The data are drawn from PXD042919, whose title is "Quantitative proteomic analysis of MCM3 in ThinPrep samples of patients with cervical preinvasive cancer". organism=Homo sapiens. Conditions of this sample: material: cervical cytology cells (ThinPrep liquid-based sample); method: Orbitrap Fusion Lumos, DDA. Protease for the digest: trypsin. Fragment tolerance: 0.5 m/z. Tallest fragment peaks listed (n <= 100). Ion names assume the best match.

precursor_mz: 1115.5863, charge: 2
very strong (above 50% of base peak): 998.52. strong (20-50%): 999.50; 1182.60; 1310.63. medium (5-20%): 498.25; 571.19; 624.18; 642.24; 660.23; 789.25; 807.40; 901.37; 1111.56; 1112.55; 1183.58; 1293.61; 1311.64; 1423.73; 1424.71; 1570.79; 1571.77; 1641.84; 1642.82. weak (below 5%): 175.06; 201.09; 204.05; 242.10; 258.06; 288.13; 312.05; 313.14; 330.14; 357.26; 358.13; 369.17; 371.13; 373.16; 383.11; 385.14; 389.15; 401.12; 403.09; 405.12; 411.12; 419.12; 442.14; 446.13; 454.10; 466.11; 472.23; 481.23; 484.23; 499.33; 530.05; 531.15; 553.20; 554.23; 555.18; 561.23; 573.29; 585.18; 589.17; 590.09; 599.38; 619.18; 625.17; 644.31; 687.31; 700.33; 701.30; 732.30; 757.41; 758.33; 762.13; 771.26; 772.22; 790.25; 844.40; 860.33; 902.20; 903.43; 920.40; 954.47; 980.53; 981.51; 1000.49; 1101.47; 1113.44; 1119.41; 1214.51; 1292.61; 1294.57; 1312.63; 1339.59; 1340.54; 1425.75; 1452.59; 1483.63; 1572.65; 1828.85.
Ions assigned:
y1 175.06
b3-H2O 242.10
y2 288.13
b4-H2O 371.13
y3-H2O 383.11
b4 389.15
y3 401.12
b5 446.13
y4-NH3 481.23
y4 498.25
y4 iso1 499.33
a6 561.23
b6-H2O 571.19
b6 589.17
b6 iso1 590.09
y5 599.38
b7-H2O 642.24
b7 660.23
y6 700.33
y7 757.41
y7 iso1 758.33
b8-H2O 789.25
b8 807.40
y8 844.40
y9 901.37
y9 iso1 902.20
b9 920.40
y10-H2O 980.53
y10-NH3 981.51
y10 998.52
y10 iso1 999.50
b11-H2O 1101.47
y11 1111.56
y11 iso1 1112.55
b11 1119.41
y12 1182.60
y12 iso1 1183.58
b12-H2O 1214.51
y13-H2O 1292.61
y13-NH3 1293.61
y13-NH3 iso1 1294.57
y13 1310.63
y13 iso1 1311.64
y14 1423.73
y14 iso1 1424.71
y15 1570.79
y15 iso1 1571.77
y16 1641.84
y16 iso1 1642.82
Candidates, best first: {"STAEGE(+14.02)AFIQALPGSGTTPLLR": 0.50, "STAE(+14.02)GEAFIQALPGSGTTPLLR": 0.35}
Same sequence; the site is what is uncertain.
Protein match: Periplakin (PPL, O60437); Location: 566-587